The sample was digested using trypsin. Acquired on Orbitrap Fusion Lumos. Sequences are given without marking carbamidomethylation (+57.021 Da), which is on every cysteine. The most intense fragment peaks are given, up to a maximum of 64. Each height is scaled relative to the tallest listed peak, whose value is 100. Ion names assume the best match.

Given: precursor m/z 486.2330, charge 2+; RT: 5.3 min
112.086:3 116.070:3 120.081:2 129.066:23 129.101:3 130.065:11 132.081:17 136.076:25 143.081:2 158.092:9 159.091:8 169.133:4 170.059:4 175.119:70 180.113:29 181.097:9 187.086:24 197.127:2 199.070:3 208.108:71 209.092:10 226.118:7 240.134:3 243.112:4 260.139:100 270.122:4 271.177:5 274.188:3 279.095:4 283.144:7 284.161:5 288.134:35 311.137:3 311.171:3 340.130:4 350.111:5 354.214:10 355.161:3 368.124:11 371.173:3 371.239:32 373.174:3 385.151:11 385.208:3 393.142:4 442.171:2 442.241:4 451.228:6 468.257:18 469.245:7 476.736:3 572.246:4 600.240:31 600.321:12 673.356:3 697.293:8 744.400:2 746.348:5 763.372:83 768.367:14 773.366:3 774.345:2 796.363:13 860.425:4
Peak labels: 763.37 -> y_6+, 175.12 -> y_1+, 371.24 -> y_3+, 136.08 -> imm Y, 468.26 -> y_4-NH3+, 209.09 -> b_2+, 354.21 -> y_3-NH3+, 181.10 -> a_2+, 158.09 -> y_1-NH3+, 746.35 -> y_6-NH3+, 860.43 -> y_7+, 393.14 -> int YDN, 112.09 -> imm R-NH3, 311.17 -> int NPV, 274.19 -> y_2+
Hits:
1. [Gln->pyro-Glu]-QPYDNPVR: confident
Mods: cyclisation to pyroglutamate on the N-terminus
Elemental formula: C43H62N12O14
Calculated mass: 970.4508 Da
Precursor error: +0.6 ppm
Explained intensity: 35%
Bonds covered: 5 of 7
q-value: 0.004
Observed mass: 970.451 Da
Residues whose order the peaks leave open: Y3-N5